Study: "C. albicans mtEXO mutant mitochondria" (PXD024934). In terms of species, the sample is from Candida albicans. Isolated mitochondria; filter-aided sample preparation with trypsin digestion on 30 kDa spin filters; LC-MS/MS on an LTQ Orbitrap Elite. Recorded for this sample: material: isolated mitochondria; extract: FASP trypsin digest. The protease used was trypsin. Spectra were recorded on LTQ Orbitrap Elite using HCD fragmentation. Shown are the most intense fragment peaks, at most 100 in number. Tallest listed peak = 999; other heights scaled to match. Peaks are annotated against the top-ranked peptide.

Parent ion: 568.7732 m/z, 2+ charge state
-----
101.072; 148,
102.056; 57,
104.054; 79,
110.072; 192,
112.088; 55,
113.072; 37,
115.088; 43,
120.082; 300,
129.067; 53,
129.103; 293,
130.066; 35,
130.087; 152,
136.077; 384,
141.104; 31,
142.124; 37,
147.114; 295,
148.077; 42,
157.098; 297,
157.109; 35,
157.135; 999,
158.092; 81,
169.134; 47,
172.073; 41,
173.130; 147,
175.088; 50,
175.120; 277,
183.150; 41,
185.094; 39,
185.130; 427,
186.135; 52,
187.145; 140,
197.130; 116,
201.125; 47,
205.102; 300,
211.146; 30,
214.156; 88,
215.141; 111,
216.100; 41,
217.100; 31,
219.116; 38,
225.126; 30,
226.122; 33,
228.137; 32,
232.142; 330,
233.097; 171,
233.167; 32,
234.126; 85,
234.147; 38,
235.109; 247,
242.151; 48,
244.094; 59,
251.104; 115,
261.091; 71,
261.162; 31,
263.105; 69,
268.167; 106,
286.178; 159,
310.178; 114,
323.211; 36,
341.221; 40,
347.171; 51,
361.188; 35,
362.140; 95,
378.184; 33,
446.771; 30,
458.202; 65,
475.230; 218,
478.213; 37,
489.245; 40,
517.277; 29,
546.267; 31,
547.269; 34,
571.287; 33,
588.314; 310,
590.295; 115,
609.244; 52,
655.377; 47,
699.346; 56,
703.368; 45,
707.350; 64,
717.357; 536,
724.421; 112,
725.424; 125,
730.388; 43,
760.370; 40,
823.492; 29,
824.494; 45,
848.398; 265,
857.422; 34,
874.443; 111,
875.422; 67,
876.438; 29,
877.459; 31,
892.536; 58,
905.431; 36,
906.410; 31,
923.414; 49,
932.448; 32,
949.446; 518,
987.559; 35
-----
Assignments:
175.120 y1+
489.245 y4+
590.295 y5+
874.443 y8+
263.105 b2+
157.109 y1-H2O+
158.092 y1-NH3+
857.422 y8-NH3+
235.109 a2+
102.056 E immonium
112.088 R-NH3 immonium
120.082 F immonium
Candidate sequences: {"DFGNLTNAER": "strong, 90%"}
Mods: none; Elemental formula: C47H73N15O18; Error: +5.3 ppm; Stretches of unproven order: D1-F2, G3-L5, N7-E9
Probable second peptide in the scan: AITMEINEGR [z=2] - b2+ 185.130, y2+ 232.142, b3+ 286.178, y3+ 361.188, y4+ 475.230, b5+ 546.267, y5+ 588.314, y6+ 717.357, y7+ 848.398, y8+ 949.446